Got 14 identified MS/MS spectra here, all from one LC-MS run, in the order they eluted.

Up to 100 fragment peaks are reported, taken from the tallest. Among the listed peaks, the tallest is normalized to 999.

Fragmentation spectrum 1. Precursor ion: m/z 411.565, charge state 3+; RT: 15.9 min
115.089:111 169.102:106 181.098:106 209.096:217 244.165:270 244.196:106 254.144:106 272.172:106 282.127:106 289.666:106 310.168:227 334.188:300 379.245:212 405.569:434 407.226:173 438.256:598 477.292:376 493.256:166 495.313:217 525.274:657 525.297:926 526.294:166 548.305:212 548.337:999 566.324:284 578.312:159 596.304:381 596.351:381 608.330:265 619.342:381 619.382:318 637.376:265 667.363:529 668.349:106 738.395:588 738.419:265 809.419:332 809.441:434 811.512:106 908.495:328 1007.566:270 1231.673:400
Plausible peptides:
1. QPVVAAAASGHPK: very strong
Observed mass: 1231.673 Da
Fragment matches: b2-NH3 = 209.096, y2 = 244.165, y5-H2O^2 = 254.144, y6-H2O^2 = 289.666, y7^2 = 334.188, parent-H2O^3 = 405.569, b4-NH3 = 407.226, y4 = 438.256, b5-H2O = 477.292, y5 = 525.274, b6-H2O = 548.305, b6 = 566.324, y6-H2O = 578.312, y6 = 596.304, b7-H2O = 619.342, b7 = 637.376, y7 = 667.363, y8 = 738.395, y9 = 809.419, y10 = 908.495, y11 = 1007.566

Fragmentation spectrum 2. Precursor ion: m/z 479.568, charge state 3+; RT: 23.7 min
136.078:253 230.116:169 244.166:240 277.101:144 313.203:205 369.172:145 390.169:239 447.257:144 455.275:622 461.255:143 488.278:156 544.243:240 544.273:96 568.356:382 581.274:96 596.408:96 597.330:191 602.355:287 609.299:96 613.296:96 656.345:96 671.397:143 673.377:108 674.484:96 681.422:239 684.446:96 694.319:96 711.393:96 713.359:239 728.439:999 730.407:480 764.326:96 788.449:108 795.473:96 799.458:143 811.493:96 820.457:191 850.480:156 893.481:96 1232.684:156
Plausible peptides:
1. AQGDTAYGANLEAR: strong
Observed mass: 1435.682 Da
Fragment matches: immonium Y = 136.078, y4 = 488.278, b6 = 544.243, y5 = 602.355, y6-NH3 = 656.345, y6 = 673.377, y7-NH3 = 713.359, y7 = 730.407, b8 = 764.326, y8 = 893.481

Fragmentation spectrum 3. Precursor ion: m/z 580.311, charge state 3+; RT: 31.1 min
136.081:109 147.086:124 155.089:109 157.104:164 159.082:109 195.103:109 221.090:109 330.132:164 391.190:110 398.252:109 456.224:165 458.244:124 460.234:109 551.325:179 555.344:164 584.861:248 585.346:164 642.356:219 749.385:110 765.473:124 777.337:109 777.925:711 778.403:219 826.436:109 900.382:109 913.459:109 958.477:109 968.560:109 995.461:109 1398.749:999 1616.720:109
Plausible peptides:
1. SPGVDDVTGEPLIQRR: strong
Observed mass: 1737.911 Da
Fragment matches: int. VDD = 330.132, int. IQR = 398.252, b5 = 456.224, y4-NH3 = 555.344, y10^2 = 584.861, y11^2 = 642.356, y13^2 = 749.385, y6-NH3 = 765.473, y14^2 = 777.925, y15^2 = 826.436, y8 = 968.560, y12 = 1398.749

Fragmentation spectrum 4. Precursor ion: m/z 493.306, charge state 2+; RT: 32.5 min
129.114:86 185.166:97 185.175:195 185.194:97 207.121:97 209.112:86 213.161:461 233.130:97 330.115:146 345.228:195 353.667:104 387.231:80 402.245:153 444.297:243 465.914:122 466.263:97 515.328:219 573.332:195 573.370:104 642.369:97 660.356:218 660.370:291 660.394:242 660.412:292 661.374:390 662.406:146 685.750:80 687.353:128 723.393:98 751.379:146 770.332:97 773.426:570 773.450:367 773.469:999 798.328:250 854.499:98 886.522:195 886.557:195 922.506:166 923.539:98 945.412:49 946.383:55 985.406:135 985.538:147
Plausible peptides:
1. VLISEVAVR: very strong
Observed mass: 984.597 Da
Fragment matches: immonium R = 129.114, a2 = 185.166, b2 = 213.161, y3 = 345.228, y7^2 = 387.231, y4 = 444.297, y5 = 573.332, y6-H2O = 642.369, y6 = 660.370, y7 = 773.450, y8 = 886.522

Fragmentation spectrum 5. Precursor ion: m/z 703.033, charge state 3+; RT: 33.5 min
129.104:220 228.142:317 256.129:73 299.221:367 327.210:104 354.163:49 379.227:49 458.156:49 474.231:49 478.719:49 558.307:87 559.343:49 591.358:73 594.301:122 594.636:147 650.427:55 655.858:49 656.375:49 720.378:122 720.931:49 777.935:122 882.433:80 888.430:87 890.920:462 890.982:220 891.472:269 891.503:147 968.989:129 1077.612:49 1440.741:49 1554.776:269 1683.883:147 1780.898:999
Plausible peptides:
1. VAGVPEDEESGLLPRPSAAGR: strong
Protein's organism: Zea mays; Observed mass: 2106.077 Da
Fragment matches: b3 = 228.142, int. PSA = 256.129, b4 = 327.210, y6 = 558.307, y12^2 = 591.358, y13^2 = 655.858, y14^2 = 720.378, y17-NH3^2 = 882.433, y17^2 = 890.920, y19^2 = 968.989, y11-NH3 = 1077.612, y15 = 1554.776, y16 = 1683.883, y17 = 1780.898

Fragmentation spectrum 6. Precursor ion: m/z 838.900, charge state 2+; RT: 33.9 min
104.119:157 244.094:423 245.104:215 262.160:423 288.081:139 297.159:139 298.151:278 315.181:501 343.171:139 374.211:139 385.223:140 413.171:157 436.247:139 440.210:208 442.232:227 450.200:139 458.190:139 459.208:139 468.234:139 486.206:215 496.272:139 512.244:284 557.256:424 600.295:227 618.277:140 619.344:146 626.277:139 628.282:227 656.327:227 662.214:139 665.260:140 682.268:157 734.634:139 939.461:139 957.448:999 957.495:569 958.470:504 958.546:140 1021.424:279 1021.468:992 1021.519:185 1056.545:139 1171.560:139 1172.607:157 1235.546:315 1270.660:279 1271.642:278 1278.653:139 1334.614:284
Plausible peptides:
1. GDAVVDVPLETM[Oxidation]GDSR: strong
Observed mass: 1675.785 Da
Fragment matches: b3 = 244.094, y2 = 262.160, b4 = 343.171, b5 = 442.232, b6 = 557.256, y11^2 = 618.277, b7 = 656.327, y6-NH3 = 665.260, y6 = 682.268, y9 = 1021.468, y10-CH4SO = 1056.545, y11-CH4SO = 1171.560, y11 = 1235.546, y12 = 1334.614

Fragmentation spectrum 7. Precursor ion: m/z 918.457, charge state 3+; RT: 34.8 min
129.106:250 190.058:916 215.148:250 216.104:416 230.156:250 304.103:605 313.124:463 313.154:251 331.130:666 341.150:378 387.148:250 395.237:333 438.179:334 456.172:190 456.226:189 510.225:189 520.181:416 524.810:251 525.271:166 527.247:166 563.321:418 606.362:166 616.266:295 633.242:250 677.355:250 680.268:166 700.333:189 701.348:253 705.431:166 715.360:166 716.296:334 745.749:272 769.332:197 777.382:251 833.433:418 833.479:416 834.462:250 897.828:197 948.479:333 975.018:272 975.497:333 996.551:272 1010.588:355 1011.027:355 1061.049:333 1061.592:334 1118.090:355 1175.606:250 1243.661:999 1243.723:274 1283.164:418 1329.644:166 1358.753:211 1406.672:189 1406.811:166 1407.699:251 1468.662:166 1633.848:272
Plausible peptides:
1. [Acetyl]-M[Oxidation]NTDITASTKPEYPVVDRNPAFTK: strong
Observed mass: 2752.349 Da
Fragment matches: y1-H2O = 129.106, b1 = 190.058, y2-H2O = 230.156, b2 = 304.103, int. NTD = 331.130, b3-CH4SO = 341.150, b3-H2O = 387.148, y3 = 395.237, b4-CH4SO = 456.172, b4 = 520.181, y5 = 563.321, b5 = 633.242, y6 = 677.355, b6-H2O = 716.296, y7 = 833.479, y8 = 948.479, y17^2 = 975.018, y19^2 = 1061.049, y11 = 1243.661, b12-H2O = 1329.644

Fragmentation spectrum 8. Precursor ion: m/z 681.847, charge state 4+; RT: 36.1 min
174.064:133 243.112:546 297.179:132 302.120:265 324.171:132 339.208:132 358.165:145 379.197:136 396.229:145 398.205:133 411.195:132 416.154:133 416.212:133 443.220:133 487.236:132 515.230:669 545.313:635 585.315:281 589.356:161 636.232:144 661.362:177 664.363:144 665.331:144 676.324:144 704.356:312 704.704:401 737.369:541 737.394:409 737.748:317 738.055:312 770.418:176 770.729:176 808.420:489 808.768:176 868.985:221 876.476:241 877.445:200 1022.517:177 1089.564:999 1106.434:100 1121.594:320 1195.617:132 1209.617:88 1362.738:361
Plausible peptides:
1. [Acetyl]-MQNVVEVEPGRPAADGRPSVGPTYR: strong
Protein's organism: Zea mays; Observed mass: 2723.359 Da
Fragment matches: b1 = 174.064, int. QN = 243.112, b2 = 302.120, int. EVE = 358.165, b3 = 416.154, a4 = 487.236, b4 = 515.230, y10^2 = 545.313, y17^3 = 585.315, y19^3 = 661.362, y13-NH3^2 = 665.331, y20^3 = 704.356, y21^3 = 737.394, y22^3 = 770.418, y23^3 = 808.420, y23^3 M+1 = 808.768, y17-NH3^2 = 868.985, y8 = 876.476, y17^2 = 877.445, y10 = 1089.564

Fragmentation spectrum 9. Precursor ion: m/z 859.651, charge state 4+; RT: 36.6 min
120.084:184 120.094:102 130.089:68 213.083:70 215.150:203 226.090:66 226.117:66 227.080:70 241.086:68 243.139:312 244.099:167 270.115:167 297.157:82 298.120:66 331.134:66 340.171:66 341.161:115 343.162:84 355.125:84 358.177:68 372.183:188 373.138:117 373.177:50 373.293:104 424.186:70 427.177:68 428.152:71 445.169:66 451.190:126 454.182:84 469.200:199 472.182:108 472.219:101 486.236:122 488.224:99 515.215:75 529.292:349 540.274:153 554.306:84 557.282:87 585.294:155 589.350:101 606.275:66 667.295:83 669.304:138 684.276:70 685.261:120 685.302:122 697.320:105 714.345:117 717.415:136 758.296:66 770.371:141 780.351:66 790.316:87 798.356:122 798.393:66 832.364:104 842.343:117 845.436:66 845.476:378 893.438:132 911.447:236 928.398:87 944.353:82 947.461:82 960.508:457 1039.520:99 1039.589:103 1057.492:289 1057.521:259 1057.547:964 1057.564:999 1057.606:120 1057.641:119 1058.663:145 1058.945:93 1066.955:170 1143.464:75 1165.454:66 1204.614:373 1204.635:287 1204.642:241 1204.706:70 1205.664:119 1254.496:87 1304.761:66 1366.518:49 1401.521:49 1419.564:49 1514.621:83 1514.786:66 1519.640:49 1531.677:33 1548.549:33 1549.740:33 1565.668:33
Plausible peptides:
1. IEENVEENGEKDQSSNSNEVFPDGAQSELLK: very strong
Observed mass: 3434.575 Da
Fragment matches: immonium F = 120.084, y1-NH3 = 130.089, b2 = 243.139, int. DGA = 244.099, int. PDG = 270.115, int. ENV = 343.162, int. EEN-H2O = 355.125, b3 = 372.183, int. EEN = 373.138, int. EKD = 373.177, y3 = 373.293, int. NSNE = 445.169, b4-NH3 = 469.200, b4 = 486.236, y10^2 = 529.292, b5 = 585.294, y5 = 589.350, b12-NH3^2 = 685.302, b6-NH3 = 697.320, b6 = 714.345, y6 = 717.415, y8 = 845.476, y9 = 960.508, y10-H2O = 1039.520, y10 = 1057.547, b19^2 = 1066.955, b10 = 1143.464, y11 = 1204.614, b13 = 1514.621

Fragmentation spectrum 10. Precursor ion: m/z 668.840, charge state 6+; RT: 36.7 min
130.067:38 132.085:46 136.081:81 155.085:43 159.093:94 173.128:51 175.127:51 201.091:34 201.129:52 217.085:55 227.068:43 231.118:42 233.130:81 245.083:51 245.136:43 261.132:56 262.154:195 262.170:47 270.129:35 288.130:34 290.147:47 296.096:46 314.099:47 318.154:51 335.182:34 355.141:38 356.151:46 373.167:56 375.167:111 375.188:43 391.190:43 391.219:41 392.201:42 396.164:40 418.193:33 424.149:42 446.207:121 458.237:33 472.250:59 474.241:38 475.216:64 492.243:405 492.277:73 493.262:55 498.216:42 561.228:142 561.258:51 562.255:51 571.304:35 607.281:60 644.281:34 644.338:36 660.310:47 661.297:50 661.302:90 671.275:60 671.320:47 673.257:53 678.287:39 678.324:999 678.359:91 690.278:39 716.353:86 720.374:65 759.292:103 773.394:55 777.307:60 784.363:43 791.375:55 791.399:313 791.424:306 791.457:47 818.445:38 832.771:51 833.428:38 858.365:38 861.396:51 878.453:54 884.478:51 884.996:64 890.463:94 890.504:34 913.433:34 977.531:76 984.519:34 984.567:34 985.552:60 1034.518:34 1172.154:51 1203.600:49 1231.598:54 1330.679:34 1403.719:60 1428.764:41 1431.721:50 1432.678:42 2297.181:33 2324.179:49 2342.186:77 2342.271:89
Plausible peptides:
1. VTGEAIKHSQGEGHPVKLVPYNPGYQDESVLWTESR: strong
Observed mass: 4006.996 Da
Fragment matches: immonium W = 159.093, a2 = 173.128, int. EA = 201.091, b2 = 201.129, int. ES = 217.085, y2 = 262.154, int. WT-H2O = 270.129, int. WT = 288.130, int. PYN = 375.167, y3 = 391.190, int. PGYQ = 446.207, b5 = 458.237, y4-H2O = 474.241, y4-NH3 = 475.216, y4 = 492.243, int. PGYQD = 561.228, b6 = 571.304, y5-H2O = 660.310, y5-NH3 = 661.297, y5 = 678.324, int. PGYQDE = 690.278, b14^2 = 716.353, y6-H2O = 773.394, y6 = 791.399, b8-H2O = 818.445, b24^3 = 832.771, b17^2 = 878.453, y7 = 890.463, y8 = 977.531, b19^2 = 984.519, b10-NH3 = 1034.518, y10-H2O = 1203.600, y21-H2O^2 = 1231.598, a14 = 1403.719, b14 = 1431.721, b22-H2O = 2324.179, b22 = 2342.186

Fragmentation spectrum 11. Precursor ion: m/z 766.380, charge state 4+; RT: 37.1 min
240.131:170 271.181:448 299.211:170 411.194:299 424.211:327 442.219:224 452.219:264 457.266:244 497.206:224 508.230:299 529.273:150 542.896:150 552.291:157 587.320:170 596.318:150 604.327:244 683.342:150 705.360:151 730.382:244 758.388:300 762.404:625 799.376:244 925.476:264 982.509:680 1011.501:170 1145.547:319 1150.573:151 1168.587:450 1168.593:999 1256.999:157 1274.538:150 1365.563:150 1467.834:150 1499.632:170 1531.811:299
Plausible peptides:
1. AGGLPPSEPPHLQGQPPQEYGYGTFQGPR: strong
Observed mass: 3061.491 Da
Fragment matches: int. PPSE = 411.194, int. PPQE = 452.219, y4 = 457.266, y5-NH3 = 587.320, y5 = 604.327, y6 = 705.360, y7 = 762.404, y8 = 925.476, y9 = 982.509, y10 = 1145.547, y21-H2O^2 = 1168.587, y11 = 1274.538, y13 = 1499.632

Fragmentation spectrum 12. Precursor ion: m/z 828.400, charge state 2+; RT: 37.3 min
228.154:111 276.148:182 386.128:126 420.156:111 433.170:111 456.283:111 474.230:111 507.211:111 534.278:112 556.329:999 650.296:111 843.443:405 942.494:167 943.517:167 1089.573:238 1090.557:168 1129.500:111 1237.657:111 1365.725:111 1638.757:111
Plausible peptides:
1. SGM[Oxidation]QFFVTADPANVR: strong
Observed mass: 1654.785 Da
Fragment matches: b4 = 420.156, y5 = 556.329, b6-CH4SO = 650.296, y8 = 843.443, y9 = 942.494, y10 = 1089.573

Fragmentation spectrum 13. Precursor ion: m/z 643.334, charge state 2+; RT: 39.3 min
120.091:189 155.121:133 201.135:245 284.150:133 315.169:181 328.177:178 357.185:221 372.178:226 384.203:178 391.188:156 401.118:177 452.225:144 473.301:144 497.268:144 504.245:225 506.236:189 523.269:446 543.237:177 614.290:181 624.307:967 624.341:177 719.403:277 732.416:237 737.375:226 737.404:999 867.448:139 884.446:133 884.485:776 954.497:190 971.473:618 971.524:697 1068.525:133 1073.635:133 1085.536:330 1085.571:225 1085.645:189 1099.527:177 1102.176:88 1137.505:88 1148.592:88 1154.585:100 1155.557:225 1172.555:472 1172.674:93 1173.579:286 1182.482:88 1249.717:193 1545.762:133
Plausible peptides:
1. LSNSFLTNSFR: very strong
Observed mass: 1284.653 Da
Fragment matches: b3 = 315.169, b4-H2O = 384.203, y4-NH3 = 506.236, y4 = 523.269, y5 = 624.307, y6-H2O = 719.403, y6 = 737.404, y7-NH3 = 867.448, y7 = 884.446, y8-NH3 = 954.497, y8 = 971.473, y9-NH3 = 1068.525, y9 = 1085.536, y10-H2O = 1154.585, y10-NH3 = 1155.557, y10 = 1172.555

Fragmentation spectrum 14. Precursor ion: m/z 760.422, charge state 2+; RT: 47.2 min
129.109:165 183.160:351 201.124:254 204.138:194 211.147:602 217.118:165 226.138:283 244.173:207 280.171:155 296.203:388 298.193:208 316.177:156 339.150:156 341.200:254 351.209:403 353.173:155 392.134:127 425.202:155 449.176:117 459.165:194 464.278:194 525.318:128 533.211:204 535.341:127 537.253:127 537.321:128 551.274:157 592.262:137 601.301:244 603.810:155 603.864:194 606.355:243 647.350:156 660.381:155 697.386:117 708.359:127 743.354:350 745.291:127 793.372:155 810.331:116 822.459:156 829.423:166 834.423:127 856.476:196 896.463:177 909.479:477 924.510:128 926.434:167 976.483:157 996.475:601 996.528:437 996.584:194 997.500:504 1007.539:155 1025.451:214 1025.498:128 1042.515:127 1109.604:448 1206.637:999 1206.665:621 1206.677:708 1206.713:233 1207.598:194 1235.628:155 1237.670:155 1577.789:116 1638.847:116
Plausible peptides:
1. ISIPISSSEAALFGK: very strong
Observed mass: 1518.829 Da
Fragment matches: b2 = 201.124, y2 = 204.138, b3-H2O = 296.203, y3 = 351.209, y4 = 464.278, y5 = 535.341, y12^2 = 603.810, y6 = 606.355, y13^2 = 660.381, y8 = 822.459, b9-H2O = 896.463, y9 = 909.479, y10 = 996.475, y11 = 1109.604, y12 = 1206.637

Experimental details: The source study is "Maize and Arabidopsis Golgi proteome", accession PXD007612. Organisms in this study: Arabidopsis thaliana and Zea mays. Cleavage enzyme: trypsin. Which instrument? TripleTOF 5600.